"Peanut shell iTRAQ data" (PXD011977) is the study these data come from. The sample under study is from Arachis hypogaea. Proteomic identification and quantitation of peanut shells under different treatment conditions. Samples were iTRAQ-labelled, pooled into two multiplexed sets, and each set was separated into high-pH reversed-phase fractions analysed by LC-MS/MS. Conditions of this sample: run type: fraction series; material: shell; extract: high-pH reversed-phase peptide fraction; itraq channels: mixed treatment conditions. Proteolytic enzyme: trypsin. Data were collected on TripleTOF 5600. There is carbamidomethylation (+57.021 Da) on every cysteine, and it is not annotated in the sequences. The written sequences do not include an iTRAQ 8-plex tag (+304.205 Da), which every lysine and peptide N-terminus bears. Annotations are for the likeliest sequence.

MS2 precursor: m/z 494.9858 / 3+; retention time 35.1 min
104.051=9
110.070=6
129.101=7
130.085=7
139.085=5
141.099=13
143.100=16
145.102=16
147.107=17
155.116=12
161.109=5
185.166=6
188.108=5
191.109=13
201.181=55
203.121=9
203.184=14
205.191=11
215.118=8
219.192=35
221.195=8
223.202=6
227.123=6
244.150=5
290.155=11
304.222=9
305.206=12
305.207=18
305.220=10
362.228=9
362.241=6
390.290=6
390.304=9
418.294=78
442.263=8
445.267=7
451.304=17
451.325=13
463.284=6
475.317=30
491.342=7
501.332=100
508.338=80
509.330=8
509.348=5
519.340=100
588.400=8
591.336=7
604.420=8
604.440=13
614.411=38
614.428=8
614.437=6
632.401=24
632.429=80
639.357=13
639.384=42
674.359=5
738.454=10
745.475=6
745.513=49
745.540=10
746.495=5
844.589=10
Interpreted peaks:
ion	m/z
imm. M	104.051
a(1)+	390.304
b(1)+	418.294
y(1)+	451.325
a(2)+	491.342
b(2)-H2O+	501.332
y(2)+	508.338
b(2)+	519.340
a(3)+	604.440
b(3)-H2O+	614.411
b(3)+	632.429
y(3)+	639.384
y(4)+	738.454
b(4)+	745.513
b(5)+	844.589
Matches: {"LTILVMGK": "99%"}
Error: -7.3 ppm; Cleavages seen: 7 of 7